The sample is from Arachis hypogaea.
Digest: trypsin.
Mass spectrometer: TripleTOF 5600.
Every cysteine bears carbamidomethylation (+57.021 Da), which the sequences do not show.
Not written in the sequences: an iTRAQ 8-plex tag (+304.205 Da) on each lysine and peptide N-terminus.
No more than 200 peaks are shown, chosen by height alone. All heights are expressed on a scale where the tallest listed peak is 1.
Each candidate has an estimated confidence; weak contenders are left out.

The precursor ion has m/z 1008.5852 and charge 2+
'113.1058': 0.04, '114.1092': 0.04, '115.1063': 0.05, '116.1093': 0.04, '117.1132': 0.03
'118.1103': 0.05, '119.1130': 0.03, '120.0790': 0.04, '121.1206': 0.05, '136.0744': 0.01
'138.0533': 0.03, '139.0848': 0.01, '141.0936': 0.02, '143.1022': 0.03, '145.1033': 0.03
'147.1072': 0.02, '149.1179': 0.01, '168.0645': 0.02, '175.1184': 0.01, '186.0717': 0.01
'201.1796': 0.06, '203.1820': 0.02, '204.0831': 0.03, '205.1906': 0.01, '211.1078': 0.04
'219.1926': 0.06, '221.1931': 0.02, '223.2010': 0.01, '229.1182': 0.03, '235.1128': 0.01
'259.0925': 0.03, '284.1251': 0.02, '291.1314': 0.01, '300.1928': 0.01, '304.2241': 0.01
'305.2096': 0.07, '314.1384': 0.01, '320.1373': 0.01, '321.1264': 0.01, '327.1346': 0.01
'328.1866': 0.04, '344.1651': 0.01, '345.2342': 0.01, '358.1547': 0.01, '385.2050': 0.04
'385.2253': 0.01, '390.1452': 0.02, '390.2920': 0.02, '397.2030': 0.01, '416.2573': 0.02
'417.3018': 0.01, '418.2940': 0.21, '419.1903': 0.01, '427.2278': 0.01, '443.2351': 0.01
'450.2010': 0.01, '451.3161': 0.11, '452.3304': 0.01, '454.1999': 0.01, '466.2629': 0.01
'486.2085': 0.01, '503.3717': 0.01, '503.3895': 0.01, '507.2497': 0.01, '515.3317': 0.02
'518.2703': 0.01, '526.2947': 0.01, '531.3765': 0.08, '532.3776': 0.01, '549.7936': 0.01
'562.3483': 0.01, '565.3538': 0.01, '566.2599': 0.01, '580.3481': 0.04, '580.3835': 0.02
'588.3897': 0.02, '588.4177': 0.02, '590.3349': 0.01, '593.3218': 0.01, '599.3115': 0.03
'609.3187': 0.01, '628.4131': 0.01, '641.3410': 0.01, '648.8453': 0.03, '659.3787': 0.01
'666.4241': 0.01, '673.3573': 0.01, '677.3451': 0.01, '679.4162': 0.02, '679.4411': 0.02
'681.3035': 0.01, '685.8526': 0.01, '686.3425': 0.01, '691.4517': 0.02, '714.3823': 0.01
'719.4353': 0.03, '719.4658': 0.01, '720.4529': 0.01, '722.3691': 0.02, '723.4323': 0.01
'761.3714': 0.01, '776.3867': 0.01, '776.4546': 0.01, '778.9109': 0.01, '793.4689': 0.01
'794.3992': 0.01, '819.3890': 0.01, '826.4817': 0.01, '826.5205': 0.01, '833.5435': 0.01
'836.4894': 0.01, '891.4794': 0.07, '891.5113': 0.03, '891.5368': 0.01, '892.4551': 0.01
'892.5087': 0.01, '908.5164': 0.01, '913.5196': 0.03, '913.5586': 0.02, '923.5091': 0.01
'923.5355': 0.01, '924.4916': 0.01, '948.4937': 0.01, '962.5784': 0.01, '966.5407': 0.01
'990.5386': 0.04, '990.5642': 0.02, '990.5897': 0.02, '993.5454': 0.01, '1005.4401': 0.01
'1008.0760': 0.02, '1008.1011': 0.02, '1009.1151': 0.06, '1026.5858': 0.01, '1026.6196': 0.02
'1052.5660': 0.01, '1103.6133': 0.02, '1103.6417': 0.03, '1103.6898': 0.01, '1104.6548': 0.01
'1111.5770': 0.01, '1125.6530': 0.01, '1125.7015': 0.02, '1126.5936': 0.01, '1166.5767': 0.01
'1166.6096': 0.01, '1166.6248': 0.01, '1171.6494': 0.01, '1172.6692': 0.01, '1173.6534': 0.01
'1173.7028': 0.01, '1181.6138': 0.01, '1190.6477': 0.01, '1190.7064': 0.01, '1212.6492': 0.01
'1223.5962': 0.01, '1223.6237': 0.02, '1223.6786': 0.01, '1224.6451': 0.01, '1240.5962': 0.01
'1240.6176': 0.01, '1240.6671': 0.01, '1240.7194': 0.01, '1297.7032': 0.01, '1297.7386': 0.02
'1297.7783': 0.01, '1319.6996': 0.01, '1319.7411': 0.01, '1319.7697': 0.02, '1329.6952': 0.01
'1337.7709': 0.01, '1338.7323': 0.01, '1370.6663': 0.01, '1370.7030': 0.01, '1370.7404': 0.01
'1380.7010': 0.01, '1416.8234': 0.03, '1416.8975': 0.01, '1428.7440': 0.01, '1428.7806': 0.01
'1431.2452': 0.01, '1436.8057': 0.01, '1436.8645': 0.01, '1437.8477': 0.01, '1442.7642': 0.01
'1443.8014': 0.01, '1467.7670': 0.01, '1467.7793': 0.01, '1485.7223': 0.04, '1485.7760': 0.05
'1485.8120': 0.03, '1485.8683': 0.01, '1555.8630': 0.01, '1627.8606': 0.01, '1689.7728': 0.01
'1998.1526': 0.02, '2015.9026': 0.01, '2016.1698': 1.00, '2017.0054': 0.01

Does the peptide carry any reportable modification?
No modifications to list.

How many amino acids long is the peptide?
Residue count: 13.

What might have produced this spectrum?
ILGMGDVLSFVEK
Confidence: 99%

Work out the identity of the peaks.
113.1058 reporter ion | 114.1092 reporter ion | 115.1063 reporter ion | 116.1093 reporter ion | 117.1132 reporter ion | 118.1103 reporter ion | 119.1130 reporter ion | 121.1206 reporter ion | 300.1928 int(VLS) | 305.2096 whole tag | 328.1866 int(DVL) | 385.2050 int(GDVL) | 418.2940 b1+ | 451.3161 y1+ | 503.3895 a2+ | 531.3765 b2+ | 532.3776 b2+ isotope | 562.3483 y2-H2O+ | 580.3481 y2+ | 588.3897 b3+ | 679.4411 y3+ | 719.4353 b4+ | 776.4546 b5+ | 826.4817 y4+ | 891.4794 b6+ | 913.5196 y5+ | 990.5642 b7+ | 1026.6196 y6+ | 1103.6417 b8+ | 1104.6548 b8+ isotope | 1125.7015 y7+ | 1172.6692 b9-H2O+ | 1190.6477 b9+ | 1223.6786 y8-NH3+ | 1240.7194 y8+ | 1297.7386 y9+ | 1319.7411 b10-H2O+ | 1428.7806 y10+ | 1436.8057 b11+ | 1467.7793 y11-H2O+ | 1485.7760 y11+ | 2016.1698 parent+

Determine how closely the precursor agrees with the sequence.
The expected m/z is 1008.5866, making the error -1.4 ppm.

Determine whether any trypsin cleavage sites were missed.
Missed cleavages: none.

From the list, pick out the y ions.
y1, y2, y3, y4, y5, y6, y7, y8, y9, y10 and y11.

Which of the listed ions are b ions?
b1, b2, b3, b4, b5, b6, b7, b8, b9 and b11.